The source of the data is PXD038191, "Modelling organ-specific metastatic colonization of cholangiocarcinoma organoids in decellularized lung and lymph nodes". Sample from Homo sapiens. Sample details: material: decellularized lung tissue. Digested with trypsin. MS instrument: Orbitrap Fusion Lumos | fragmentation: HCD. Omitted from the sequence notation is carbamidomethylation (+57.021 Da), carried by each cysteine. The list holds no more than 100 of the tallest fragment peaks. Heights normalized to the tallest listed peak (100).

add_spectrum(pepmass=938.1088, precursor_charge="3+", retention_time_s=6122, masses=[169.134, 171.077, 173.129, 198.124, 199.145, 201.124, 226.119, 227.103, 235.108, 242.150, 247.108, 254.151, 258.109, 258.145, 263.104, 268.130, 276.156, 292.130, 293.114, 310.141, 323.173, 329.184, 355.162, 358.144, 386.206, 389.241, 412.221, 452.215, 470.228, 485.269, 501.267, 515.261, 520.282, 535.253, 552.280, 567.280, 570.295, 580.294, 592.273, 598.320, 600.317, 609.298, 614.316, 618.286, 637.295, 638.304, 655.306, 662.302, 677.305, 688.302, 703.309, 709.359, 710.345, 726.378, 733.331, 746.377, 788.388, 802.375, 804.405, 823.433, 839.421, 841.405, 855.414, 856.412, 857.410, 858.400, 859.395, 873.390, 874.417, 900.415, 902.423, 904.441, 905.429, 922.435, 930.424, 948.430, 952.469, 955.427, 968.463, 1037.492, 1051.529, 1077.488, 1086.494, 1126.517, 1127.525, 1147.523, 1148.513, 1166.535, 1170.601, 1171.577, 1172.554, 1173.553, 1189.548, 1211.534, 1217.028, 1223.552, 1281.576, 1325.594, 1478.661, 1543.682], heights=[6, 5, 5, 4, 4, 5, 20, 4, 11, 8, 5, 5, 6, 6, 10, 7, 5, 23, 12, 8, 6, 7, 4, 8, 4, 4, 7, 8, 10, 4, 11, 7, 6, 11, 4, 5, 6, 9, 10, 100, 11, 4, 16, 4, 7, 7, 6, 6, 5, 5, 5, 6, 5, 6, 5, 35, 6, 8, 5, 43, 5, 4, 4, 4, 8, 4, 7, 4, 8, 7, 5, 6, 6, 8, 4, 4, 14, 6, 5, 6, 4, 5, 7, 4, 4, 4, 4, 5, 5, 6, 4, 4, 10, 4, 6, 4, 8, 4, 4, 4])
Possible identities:
1. VVANTPSGPVEAFDFDEYQPEMLEK (confidence 0.99)
Mods: none; Theoretical neutral mass: 2811.2949 Da; Error: +3.4 ppm; Explained intensity: 25%; Bonds covered: 14 of 24; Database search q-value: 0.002; Specificity: one end was not made by the enzyme
Annotated peaks:
ion	m/z
b2	199.145
internal GPV	254.151
y2-H2O	258.145
y2	276.156
internal QPE	355.162
internal PEM	358.144
internal VANT	386.206
y3	389.241
b5	485.269
y4	520.282
internal PSGPVE	567.280
b8-NH3	709.359
b8	726.378
y6	746.377
b9	823.433
y7-H2O	856.412
y7-NH3	857.410
y7	874.417
y8	1037.492
b11	1051.529
y9-H2O	1148.513
y9	1166.535
y10	1281.576
y12	1543.682